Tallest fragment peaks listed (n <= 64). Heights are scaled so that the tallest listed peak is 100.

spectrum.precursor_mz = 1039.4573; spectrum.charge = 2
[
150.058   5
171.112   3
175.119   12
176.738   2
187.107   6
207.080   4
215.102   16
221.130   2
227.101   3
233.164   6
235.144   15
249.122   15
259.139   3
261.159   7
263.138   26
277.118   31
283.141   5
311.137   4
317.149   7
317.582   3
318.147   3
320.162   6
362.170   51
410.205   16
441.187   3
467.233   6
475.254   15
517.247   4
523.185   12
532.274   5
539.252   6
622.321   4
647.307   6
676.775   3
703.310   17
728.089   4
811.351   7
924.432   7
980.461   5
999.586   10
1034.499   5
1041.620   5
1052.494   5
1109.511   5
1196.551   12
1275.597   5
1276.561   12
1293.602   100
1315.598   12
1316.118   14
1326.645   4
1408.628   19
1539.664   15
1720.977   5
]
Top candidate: VYFEMDPSGQLNEYTER
Certainty: near certain
Precursor error: -4.7 ppm
Protein match: Splicing factor 3B subunit 3 (SF3B3, Q15393)
Location: 564-580
Organism: Homo sapiens
Precursor neutral mass: 2076.900 Da
Order not fixed by the main ion series: V1-Y2, N12-E16
What each peak is:
y1	175.119
a2	235.144
int(FE-CO)	249.122
b2	263.138
int(FE)	277.118
int(YF-CO)	283.141
int(YF)	311.137
b3	410.205
int(FEMD)	523.185
b4	539.252
y11^2	647.307
y6	811.351
y7	924.432
y8-H2O	1034.499
y8	1052.494
y9	1109.511
y10	1196.551
y11-H2O	1275.597
y11-NH3	1276.561
y11	1293.602
y12	1408.628
y13	1539.664

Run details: Sample: Homo sapiens. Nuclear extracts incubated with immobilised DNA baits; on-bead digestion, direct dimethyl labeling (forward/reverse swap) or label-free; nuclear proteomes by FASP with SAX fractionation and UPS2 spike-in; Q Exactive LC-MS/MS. Sample details: strain: K562; treatment: none (nuclear proteome); extract: nuclear extract, FASP digest; method: label-free, UPS2 spike-in. Acquired with HCD fragmentation.